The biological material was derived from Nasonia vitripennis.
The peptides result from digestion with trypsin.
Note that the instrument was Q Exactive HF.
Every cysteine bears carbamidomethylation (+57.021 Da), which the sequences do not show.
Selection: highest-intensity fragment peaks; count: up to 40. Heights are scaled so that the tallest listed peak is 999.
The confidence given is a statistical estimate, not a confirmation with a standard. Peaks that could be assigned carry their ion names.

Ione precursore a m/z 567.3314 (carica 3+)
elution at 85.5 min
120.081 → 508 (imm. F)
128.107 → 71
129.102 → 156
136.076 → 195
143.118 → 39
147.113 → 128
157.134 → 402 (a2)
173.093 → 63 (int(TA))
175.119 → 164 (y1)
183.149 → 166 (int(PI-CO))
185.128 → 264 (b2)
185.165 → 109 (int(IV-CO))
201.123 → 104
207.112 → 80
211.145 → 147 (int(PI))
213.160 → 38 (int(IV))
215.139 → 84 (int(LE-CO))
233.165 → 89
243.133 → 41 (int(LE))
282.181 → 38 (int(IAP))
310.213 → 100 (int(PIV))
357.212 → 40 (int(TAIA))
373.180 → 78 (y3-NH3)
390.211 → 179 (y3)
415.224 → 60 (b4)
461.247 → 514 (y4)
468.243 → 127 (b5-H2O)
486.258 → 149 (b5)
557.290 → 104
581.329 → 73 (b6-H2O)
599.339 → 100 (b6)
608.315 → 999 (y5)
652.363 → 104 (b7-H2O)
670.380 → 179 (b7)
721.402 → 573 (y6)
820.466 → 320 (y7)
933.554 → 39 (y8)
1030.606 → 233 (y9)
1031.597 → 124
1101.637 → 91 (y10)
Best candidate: ALETAIAPIVIFATNR
Est. probability: 0.99
Monoisotopic mass: 1698.9669 Da | Explained intensity: 85% | Backbone bonds with an ion: 12 of 15 | Taxon: Nasonia vitripennis | Precursor neutral mass: 1698.972 Da